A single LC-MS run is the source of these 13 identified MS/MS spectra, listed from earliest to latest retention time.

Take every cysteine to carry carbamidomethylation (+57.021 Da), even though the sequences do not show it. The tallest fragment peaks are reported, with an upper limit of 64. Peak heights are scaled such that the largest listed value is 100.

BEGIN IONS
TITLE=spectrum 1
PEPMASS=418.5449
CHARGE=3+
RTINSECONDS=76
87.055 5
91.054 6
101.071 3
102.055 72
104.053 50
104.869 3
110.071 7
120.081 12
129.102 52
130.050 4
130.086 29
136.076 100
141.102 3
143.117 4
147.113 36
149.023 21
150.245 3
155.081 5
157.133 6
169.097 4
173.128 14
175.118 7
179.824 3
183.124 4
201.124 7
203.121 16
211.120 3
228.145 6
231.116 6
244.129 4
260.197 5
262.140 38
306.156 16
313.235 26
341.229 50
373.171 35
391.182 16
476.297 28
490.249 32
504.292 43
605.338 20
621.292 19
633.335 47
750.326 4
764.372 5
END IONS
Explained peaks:
imm. E	102.055
imm. M	104.053
y1-H2O	129.102
y1-NH3	130.086
imm. Y	136.076
y1	147.113
MV-CO internal	203.121
b2-NH3	211.120
b2	228.145
MV internal	231.116
y2-H2O	244.129
y2	262.140
a3	313.235
b3	341.229
y3-H2O	373.171
y3	391.182
a4	476.297
y4	490.249
b4	504.292
a5	605.338
y5	621.292
b5	633.335
y6	750.326
b6	764.372
Candidate: RALYEMVEDK
How sure: 0.99
Other possibilities: -
Protein: Chaperone protein ClpB (clpB, P71404)

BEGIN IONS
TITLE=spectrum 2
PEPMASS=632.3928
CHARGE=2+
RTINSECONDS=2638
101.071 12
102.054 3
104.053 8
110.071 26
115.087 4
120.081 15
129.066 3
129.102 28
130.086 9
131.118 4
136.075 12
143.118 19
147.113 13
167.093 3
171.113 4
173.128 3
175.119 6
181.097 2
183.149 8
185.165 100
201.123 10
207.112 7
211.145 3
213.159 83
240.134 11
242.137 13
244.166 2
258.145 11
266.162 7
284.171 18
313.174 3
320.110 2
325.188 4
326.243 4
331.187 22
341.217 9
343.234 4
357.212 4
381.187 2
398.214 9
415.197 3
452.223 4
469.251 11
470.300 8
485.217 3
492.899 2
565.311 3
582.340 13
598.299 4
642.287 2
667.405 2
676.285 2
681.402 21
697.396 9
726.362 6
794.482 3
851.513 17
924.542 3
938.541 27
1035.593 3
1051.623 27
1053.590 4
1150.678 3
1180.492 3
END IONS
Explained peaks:
imm. H	110.071
y1-H2O	129.102
y1-NH3	130.086
GI-CO internal	143.118
y1	147.113
GI internal	171.113
LS-CO internal	173.128
a2	185.165
LS internal	201.123
b2	213.159
LSG-H2O internal	240.134
LSG internal	258.145
y2-H2O	266.162
y2	284.171
b3	326.243
VLSG internal	357.212
y3-NH3	381.187
y3	398.214
y4-NH3	452.223
y4	469.251
b5	470.300
y5-NH3	565.311
y5	582.340
y6	681.402
y7	794.482
y8	851.513
y9	938.541
y10	1051.623
Candidate: IVLSGIVLANHK
How sure: 0.99
Other possibilities: -
Protein: Replicative DNA helicase DnaB (dnaB, O25916)

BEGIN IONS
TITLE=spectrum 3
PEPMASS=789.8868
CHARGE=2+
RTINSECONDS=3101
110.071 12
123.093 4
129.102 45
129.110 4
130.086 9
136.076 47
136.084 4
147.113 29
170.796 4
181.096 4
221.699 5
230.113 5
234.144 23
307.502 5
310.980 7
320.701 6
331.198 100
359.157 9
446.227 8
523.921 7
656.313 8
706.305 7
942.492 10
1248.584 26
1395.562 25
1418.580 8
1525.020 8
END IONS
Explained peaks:
y1-H2O	129.102
y1-NH3	130.086
y1	147.113
y2	234.144
y3	331.198
b3	359.157
y4	446.227
b6	706.305
b11	1248.584
Candidate: KDDAFESLNLDPSK
How sure: 0.90
Other possibilities: -

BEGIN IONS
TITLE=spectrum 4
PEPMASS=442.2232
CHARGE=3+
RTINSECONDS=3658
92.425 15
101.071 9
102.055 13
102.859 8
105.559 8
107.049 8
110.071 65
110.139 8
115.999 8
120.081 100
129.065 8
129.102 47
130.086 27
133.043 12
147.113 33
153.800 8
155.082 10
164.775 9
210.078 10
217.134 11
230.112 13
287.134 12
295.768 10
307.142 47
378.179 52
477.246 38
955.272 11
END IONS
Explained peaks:
imm. Q	101.071
imm. F	120.081
y1-H2O	129.102
y1-NH3	130.086
imm. C(cam)	133.043
y1	147.113
b2	230.112
b3	287.134
y2	307.142
y3	378.179
y4	477.246
Candidate: TQGLFDSVVACK
How sure: 0.99
Other possibilities: -
Protein: Arginine--tRNA ligase (argS, P56128)

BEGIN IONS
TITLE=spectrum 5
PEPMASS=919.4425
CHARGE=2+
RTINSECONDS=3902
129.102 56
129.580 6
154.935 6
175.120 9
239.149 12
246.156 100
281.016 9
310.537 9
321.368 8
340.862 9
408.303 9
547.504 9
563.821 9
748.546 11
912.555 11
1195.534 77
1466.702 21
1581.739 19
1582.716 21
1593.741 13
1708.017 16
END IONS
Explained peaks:
y1	175.120
b2-H2O	239.149
y2	246.156
y10	1195.534
y13	1466.702
y14	1581.739
Candidate: KQDGTLGEEVCFIDAR
How sure: 0.90
Other possibilities: -
Protein: Single-stranded DNA-binding protein (ssb, O25841)

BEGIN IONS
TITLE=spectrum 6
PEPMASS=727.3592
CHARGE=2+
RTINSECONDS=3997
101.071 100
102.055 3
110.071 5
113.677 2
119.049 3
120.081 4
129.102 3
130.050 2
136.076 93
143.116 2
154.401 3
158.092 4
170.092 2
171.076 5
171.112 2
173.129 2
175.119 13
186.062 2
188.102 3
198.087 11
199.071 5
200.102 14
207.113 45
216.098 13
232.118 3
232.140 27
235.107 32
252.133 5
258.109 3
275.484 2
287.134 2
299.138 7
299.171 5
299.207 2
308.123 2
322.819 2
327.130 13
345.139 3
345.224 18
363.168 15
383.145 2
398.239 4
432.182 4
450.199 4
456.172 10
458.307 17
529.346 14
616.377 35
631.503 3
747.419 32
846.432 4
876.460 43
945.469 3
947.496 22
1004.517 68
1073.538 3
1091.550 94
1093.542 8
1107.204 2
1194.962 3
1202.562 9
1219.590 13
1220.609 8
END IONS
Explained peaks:
imm. Q	101.071
imm. E	102.055
imm. Y	136.076
LG-CO internal	143.116
y1-NH3	158.092
LG internal	171.112
y1	175.119
QS-CO internal	188.102
QS-H2O internal	198.087
AQ internal	200.102
a2	207.113
QS internal	216.098
y2	232.140
b2	235.107
GAE internal	258.109
AQS internal	287.134
SGAE internal	345.139
y3	345.224
b3	363.168
b4	450.199
y4	458.307
y5	529.346
y6	616.377
y7	747.419
y8	876.460
y9	947.496
y10	1004.517
y11-H2O	1073.538
y11	1091.550
Candidate: YAQSGAEMSALLGR
How sure: 0.99
Other possibilities: -
Protein: ATP synthase subunit beta (atpD, P55988)

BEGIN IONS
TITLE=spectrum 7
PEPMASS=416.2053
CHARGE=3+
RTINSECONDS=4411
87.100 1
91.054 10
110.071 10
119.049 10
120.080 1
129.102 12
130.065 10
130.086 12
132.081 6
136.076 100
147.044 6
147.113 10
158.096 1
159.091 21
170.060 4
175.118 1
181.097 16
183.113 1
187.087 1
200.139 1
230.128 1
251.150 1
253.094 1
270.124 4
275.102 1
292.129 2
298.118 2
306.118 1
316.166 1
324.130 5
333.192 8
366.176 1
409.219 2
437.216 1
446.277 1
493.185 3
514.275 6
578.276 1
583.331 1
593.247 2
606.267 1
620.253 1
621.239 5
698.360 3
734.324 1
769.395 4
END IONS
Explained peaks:
imm. H	110.071
y1-H2O	129.102
y1-NH3	130.086
imm. Y	136.076
y1	147.113
imm. W	159.091
HL internal	251.150
DH internal	253.094
b2-NH3	275.102
b2	292.129
y2-NH3	316.166
ADH internal	324.130
y2	333.192
DHL internal	366.176
ADHL internal	437.216
y3	446.277
y4	583.331
y5	698.360
y6	769.395
Candidate: YQWADHLWK
How sure: 0.99
Other possibilities: -
Protein: Ribonucleoside-diphosphate reductase subunit beta (nrdB, P55983)

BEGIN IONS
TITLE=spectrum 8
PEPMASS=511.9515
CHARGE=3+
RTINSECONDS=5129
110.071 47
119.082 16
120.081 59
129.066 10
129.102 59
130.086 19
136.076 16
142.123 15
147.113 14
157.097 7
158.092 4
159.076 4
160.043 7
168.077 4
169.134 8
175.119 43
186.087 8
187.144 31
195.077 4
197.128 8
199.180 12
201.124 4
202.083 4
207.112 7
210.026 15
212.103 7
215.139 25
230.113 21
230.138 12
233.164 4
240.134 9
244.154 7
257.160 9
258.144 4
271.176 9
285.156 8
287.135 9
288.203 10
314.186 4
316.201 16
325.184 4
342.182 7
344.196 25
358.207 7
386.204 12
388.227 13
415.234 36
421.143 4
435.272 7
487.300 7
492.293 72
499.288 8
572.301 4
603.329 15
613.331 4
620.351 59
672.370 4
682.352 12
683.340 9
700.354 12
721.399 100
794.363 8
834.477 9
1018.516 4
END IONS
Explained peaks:
imm. F	120.081
GV-CO internal	129.102
GV internal	157.097
y1-NH3	158.092
y1	175.119
QG internal	186.087
a2	187.144
b2-H2O	197.128
SL internal	201.124
NS internal	202.083
TQ-H2O internal	212.103
b2	215.139
TQ internal	230.113
y2-NH3	271.176
QGV internal	285.156
TQG internal	287.135
y2	288.203
b3-H2O	325.184
TQGV internal	386.204
y3	435.272
y4	492.293
b5	499.288
y5-NH3	603.329
b6	613.331
y5	620.351
b7-H2O	682.352
b7-NH3	683.340
y6	721.399
y7	834.477
Candidate: ITQGVNSLTQGFIR
How sure: 0.99
Other possibilities: -

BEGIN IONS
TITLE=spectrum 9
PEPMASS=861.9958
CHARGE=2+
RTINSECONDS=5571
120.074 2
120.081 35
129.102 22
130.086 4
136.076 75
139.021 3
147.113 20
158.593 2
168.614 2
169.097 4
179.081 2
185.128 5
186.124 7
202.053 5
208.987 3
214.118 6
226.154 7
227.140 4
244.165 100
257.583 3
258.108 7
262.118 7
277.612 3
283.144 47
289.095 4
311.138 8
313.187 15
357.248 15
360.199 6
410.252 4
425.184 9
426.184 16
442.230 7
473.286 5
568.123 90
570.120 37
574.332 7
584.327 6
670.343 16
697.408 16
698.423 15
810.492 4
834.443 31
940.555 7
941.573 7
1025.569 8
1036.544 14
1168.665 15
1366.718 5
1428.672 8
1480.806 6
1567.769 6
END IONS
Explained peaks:
y1-H2O	129.102
y1-NH3	130.086
y1	147.113
b2	185.128
y2-H2O	226.154
y2-NH3	227.140
y2	244.165
b3	313.187
y3	357.248
b4	442.230
b6	670.343
y6	698.423
y8	940.555
b9	1025.569
y10	1168.665
b12	1366.718
Candidate: LAQELDIKNPMLLPK
How sure: 0.99
Other possibilities: -
Protein: Large ribosomal subunit protein uL5 (rplE, P56033)

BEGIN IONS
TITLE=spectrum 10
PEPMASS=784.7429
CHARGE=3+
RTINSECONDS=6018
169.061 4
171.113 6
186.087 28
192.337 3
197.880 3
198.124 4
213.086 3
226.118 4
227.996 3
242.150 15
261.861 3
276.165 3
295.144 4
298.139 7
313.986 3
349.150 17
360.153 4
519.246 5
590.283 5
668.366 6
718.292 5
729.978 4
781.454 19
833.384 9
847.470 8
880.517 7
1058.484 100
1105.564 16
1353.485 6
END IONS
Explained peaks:
b2	171.113
AN internal	186.087
PQ-CO internal	198.124
PQ internal	226.118
IQ internal	242.150
y2	276.165
y4	519.246
y5	590.283
b8	668.366
b9	781.454
y7	833.384
b10	880.517
y9	1058.484
Candidate: AVIQAGAGIVLDSVPQNEANETR
How sure: 0.90
Other possibilities: -
Protein: Anthranilate synthase component 1 (trpE, O25869)

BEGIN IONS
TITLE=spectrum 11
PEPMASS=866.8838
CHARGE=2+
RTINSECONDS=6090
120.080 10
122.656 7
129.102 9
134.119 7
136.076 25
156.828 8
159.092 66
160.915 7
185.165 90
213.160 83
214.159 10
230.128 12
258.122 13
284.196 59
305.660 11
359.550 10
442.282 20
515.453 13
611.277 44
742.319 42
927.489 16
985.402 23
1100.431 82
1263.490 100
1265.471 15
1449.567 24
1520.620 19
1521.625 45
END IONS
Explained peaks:
imm. Y	136.076
imm. W	159.092
a2	185.165
b2	213.160
AW-CO internal	230.128
AW internal	258.122
b3	284.196
y5	611.277
y6	742.319
y8	985.402
y9	1100.431
y10	1263.490
y11	1449.567
y12	1520.620
Candidate: VLAWYDNEMGYSER
How sure: 0.99
Other possibilities: -

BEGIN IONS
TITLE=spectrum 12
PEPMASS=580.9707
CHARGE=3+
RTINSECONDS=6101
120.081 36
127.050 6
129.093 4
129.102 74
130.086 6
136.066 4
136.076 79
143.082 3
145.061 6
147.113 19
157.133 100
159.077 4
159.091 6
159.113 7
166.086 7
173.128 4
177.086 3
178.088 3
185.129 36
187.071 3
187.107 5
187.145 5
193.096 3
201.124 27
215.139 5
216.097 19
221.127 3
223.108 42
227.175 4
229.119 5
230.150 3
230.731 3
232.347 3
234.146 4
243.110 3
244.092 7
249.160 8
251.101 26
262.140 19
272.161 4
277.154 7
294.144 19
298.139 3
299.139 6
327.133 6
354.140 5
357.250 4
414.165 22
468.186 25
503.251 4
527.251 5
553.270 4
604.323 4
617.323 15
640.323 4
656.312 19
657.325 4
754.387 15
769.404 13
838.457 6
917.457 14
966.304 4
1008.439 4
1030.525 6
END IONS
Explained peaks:
imm. Y	136.076
a2	157.133
b2	185.129
GAN internal	243.110
y2	262.140
b3	272.161
SYY internal	414.165
LSYY internal	527.251
y6	617.323
y7	754.387
y8	917.457
y9	1030.525
Candidate: ALSYYLLYHGANLKD
How sure: 0.99
Other possibilities: -

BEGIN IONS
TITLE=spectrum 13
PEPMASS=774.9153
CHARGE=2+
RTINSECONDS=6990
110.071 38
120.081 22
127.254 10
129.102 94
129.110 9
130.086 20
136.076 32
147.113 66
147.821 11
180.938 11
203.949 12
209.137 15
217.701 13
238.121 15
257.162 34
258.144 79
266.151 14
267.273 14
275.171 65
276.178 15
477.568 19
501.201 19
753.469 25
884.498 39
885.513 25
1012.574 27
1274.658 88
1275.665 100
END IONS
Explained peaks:
imm. F	120.081
y1-H2O	129.102
y1-NH3	130.086
y1	147.113
y2-H2O	257.162
y2-NH3	258.144
y2	275.171
b7	753.469
b8	884.498
b9	1012.574
b11	1274.658
b11 M+1	1275.665
Candidate: RELAGILMQFDQK
How sure: 0.90
Other possibilities: -
Protein: Beta sliding clamp (dnaN, O25242)

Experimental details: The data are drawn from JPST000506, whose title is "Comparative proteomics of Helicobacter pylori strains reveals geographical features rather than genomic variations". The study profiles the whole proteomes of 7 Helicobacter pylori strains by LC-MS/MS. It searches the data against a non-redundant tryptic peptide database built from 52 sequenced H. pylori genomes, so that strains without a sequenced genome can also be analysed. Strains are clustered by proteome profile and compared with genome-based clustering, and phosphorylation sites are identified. Sample conditions: organism: Helicobacter pylori. Protease for the digest: trypsin.